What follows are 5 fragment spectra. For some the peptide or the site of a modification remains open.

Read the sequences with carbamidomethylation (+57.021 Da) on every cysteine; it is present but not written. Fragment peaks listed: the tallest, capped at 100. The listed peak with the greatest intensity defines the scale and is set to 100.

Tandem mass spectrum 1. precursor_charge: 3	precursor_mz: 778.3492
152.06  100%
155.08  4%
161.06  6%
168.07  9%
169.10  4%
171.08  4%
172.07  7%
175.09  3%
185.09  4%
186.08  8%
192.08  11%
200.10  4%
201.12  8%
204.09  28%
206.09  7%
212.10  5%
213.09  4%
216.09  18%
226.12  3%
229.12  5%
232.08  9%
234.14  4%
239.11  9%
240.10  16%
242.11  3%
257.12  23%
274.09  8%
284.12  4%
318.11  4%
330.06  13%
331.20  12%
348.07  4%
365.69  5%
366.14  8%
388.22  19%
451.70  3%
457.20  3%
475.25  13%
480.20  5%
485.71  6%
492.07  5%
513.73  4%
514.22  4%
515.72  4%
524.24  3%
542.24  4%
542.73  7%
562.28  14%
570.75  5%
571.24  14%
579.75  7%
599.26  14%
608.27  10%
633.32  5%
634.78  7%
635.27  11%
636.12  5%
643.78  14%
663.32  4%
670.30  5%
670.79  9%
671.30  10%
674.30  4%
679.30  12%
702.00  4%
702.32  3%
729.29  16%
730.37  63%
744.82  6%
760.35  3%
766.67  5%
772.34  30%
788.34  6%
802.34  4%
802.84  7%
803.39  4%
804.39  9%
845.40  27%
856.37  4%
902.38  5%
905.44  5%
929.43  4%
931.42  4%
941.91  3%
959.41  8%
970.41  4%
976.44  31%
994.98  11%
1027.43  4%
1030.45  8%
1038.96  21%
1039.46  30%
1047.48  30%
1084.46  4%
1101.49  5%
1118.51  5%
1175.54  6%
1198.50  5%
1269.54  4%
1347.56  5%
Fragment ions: int(GP) (155.08), int(PA) (169.10), int(GGG) (172.07), int(PS) (185.09), int(GAA) (200.10), int(DP) (213.09), int(QP) (226.12), y2 (234.14), b2-H2O (239.11), b2-NH3 (240.10), int(SGP) (242.11), b2 (257.12), int(DPA) (284.12), int(AMD) (318.11), y3 (331.20), y8++ (365.69), y4 (388.22), b11-NH3++ (457.20), y5 (475.25), y10-NH3++ (480.20), b12-NH3++ (485.71), b13-H2O++ (513.73), b13-NH3++ (514.22), y11-NH3++ (515.72), y11++ (524.24), b14-H2O++ (542.24), b14-NH3++ (542.73), y6 (562.28), b15-H2O++ (570.75), b15-NH3++ (571.24), b15++ (579.75), b16-H2O++ (599.26), b16++ (608.27), y7 (633.32), b17-H2O++ (634.78), b17-NH3++ (635.27), b17++ (643.78), b18-H2O++ (670.30), b18-NH3++ (670.79), b18-NH3++ isotope (671.30), b18++ (679.30), y8 (730.37), b19++ (744.82), p-H2O+++ (772.34), b20++ (802.34), b20++ isotope (802.84), y9 (845.40), b10-NH3 (856.37), y24++ (941.91), y10-NH3 (959.41), b12-NH3 (970.41), y10 (976.44), b13-NH3 (1027.43), y11-NH3 (1030.45), y26++ (1038.96), y26++ isotope (1039.46), y11 (1047.48), b14-NH3 (1084.46), b14 (1101.49), y12 (1118.51), y13 (1175.54), b16-NH3 (1198.50), b17-NH3 (1269.54)
Sequences that fit:
1. QQPPHGGGGGGGGGGGAAMDPASSGPSK, 99%

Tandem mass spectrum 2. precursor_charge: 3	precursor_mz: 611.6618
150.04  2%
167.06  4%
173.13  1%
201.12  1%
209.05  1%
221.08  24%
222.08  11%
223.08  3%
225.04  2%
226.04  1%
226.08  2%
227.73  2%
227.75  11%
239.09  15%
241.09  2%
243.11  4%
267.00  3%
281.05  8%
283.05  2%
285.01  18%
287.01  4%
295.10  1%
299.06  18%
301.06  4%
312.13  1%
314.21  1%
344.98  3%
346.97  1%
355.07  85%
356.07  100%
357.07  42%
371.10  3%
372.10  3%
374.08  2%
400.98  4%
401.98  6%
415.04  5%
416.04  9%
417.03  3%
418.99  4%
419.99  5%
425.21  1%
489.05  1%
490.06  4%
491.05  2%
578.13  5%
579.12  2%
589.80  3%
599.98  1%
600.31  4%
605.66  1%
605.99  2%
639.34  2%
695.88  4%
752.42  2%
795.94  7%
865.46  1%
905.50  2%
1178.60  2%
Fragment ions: y2-NH3 (201.12), b2-NH3 (226.08), b2 (243.11), b3-H2O (312.13), b4-H2O (425.21), y13++ (589.80), p-H2O+++ (605.66), p-NH3+++ (605.99), y14++ (639.34), y15++ (695.88), y16++ (752.42), y17++ (795.94), y10 (905.50), y13 (1178.60)
Sequences that fit:
1. NQSIIVSGESGAGKTVSAK, 90%

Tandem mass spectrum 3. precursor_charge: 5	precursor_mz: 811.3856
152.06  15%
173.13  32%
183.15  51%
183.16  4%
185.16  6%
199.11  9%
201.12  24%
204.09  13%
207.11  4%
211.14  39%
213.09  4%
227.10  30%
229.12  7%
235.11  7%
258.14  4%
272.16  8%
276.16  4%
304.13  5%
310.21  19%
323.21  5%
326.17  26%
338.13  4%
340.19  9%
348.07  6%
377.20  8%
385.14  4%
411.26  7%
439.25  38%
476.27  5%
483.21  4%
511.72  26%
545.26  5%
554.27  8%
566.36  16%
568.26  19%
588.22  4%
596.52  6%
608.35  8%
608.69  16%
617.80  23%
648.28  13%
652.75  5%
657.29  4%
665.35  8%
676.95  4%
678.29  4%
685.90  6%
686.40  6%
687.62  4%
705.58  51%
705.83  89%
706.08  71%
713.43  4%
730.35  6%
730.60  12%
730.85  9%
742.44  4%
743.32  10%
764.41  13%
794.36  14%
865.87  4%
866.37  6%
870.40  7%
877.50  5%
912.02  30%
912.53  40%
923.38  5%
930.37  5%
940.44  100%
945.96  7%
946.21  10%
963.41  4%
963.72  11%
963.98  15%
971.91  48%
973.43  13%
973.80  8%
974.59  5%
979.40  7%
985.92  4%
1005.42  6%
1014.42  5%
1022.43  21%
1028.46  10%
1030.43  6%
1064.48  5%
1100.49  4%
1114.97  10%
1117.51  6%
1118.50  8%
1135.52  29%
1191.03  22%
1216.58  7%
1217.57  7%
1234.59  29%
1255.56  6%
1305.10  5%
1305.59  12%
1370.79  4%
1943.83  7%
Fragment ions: a2 (207.11), b2 (235.11), y2-H2O (258.14), int(ASI) (272.16), y2 (276.16), b3-H2O (304.13), int(LVP) (310.21), int(VEP) (326.17), y3 (377.20), int(PDGD) (385.14), int(PIVE) (439.25), y4 (476.27), y16+++ (648.28), int(PIVEPE) (665.35), y20+++ (794.36), y14++ (865.87), y14++ isotope (866.37), y22+++ (870.40), y15++ (923.38), y24+++ (940.44), y16-NH3++ (963.41), y16++ (971.91), b9-NH3 (1005.42), b9 (1022.43), y17++ (1028.46), y8 (1064.48), b10-H2O (1117.51), b10-NH3 (1118.50), b10 (1135.52), y20++ (1191.03), b11-H2O (1216.58), b11-H2O isotope (1217.57), b11 (1234.59), y21++ (1255.56), y22++ (1305.10), y22++ isotope (1305.59)
Sequences that fit:
1. YASICQQNGLVPIVEPEVIPDGDHDLEHCQYVTEK, 90%

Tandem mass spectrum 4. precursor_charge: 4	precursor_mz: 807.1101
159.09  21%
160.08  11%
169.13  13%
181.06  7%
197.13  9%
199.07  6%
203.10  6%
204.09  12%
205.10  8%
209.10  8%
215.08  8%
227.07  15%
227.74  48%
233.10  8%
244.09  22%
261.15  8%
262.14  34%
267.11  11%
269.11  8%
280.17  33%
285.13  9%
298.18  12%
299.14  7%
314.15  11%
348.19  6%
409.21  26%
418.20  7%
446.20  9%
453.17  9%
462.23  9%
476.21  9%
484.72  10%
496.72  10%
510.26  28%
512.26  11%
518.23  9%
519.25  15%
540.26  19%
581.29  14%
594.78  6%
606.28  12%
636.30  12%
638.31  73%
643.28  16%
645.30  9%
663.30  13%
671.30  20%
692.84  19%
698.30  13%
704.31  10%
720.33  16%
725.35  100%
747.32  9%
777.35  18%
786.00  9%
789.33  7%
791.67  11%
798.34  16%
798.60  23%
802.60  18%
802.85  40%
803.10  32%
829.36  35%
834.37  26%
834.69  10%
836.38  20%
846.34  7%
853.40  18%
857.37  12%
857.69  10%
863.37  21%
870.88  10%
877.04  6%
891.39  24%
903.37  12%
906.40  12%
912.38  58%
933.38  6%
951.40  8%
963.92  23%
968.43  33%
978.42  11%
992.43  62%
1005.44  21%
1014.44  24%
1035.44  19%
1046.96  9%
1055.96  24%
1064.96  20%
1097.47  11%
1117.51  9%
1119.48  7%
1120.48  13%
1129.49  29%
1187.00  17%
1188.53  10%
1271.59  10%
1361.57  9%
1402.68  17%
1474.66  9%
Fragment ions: imm. W (159.09), y3 (261.15), int(PVT-H2O) (280.17), b2 (285.13), int(PVT) (298.18), y4 (348.19), y13++ (446.20), y6 (462.23), b7++ (496.72), y15++ (518.23), y7 (519.25), b9++ (594.78), y8 (606.28), b10-H2O++ (636.30), b5 (643.28), b10++ (645.30), y9 (663.30), b11-H2O++ (692.84), y10 (720.33), y11 (777.35), p-NH3++++ (802.85), p-NH3++++ isotope (803.10), b6 (829.36), y12 (834.37), y13 (891.39), y25-H2O++ (903.37), y25++ (912.38), y14 (978.42), b7 (992.43), y15 (1035.44), y29++ (1117.51), b9 (1188.53), b10-H2O (1271.59), b11 (1402.68)
Sequences that fit:
1. HFTEQWYPVTLPTGSGGSGGMGSGGGGGSGGGSGGK, 99%
Apparently also in the isolation window: MTVAHMWFDNQIHEADTTEDQSGATFDK [z=4] - b2 (233.10), y2 (262.14), y3 (409.21), y4 (510.26), b5 (540.26), y5 (581.29), y6 (638.31), b6 (671.30), y7 (725.35), y8 (853.40), b7 (857.37), y9 (968.43), y10 (1097.47), b9 (1119.48), b11 (1361.57), b12 (1474.66)

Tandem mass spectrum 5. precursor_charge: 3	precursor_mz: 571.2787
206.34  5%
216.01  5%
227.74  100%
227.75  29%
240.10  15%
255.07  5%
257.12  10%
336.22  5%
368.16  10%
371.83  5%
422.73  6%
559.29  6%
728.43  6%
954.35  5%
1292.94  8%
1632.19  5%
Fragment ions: b2-NH3 (240.10), b2 (257.12), b3-NH3 (368.16), y4 (559.29)
Sequences that fit:
1. QQQQQQQQQQQQR, 60%

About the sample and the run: Proteolytic enzyme: trypsin. Peptide fragmentation: HCD.